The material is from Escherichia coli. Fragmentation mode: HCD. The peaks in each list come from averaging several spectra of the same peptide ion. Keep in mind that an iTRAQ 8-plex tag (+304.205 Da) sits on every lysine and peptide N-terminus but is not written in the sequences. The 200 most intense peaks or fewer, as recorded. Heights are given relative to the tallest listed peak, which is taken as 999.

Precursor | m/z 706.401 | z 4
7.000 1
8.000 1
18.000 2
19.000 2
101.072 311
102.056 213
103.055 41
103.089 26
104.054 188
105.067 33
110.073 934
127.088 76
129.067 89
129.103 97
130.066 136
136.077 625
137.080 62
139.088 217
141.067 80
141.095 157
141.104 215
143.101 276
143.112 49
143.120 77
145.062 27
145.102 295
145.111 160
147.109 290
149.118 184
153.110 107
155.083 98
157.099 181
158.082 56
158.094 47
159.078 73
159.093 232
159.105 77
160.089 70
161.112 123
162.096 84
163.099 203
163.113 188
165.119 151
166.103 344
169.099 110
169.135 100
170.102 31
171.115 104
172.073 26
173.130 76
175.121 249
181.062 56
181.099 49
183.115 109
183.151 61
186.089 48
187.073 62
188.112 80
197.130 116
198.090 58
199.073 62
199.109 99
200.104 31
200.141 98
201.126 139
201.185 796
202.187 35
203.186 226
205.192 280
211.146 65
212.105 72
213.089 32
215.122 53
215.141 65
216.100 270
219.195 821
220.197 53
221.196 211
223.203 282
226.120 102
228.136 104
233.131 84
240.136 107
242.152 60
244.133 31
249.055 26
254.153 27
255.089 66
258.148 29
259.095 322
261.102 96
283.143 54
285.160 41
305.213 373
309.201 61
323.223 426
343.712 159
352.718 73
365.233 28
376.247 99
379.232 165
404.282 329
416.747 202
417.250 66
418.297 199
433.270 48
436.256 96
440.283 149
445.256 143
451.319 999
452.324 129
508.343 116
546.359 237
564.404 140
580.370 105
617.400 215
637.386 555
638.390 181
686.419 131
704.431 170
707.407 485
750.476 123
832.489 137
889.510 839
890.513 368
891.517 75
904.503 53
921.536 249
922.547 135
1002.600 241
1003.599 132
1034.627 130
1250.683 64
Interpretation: VAAASAGGIVGSLSQSQLGNLGEK (confidence 0.99)
Matched intensity: 33%
Bonds covered: 13 of 23
Taxon: Escherichia coli
Order taken from the database: A6-G7, V10-Q17, G19-N20
Fragment assignments: {"101.072": "immonium Q", "102.056": "immonium E", "186.089": "internal AGG", "198.090": "internal SAG-H2O", "216.100": "internal SAG", "226.120": "internal VGS-H2O", "228.136": "internal GGI", "240.136": "internal GSL-H2O", "244.133": "internal VGS", "258.148": "internal GSL", "285.160": "internal LGN", "305.213": "cleaved tag", "404.282": "b1+", "451.319": "y1+", "452.324": "y1+ isotope", "546.359": "b3+", "580.370": "y2+", "617.400": "b4+", "637.386": "y3+", "638.390": "y3+ isotope", "686.419": "b5-H2O+", "704.431": "b5+", "750.476": "y4+", "832.489": "b7+", "889.510": "b8+", "890.513": "b8+ isotope", "891.517": "b8+ 2nd isotope", "904.503": "y6-NH3+", "921.536": "y6+", "922.547": "y6+ isotope", "1002.600": "b9+", "1003.599": "b9+ isotope", "1034.627": "y7+"}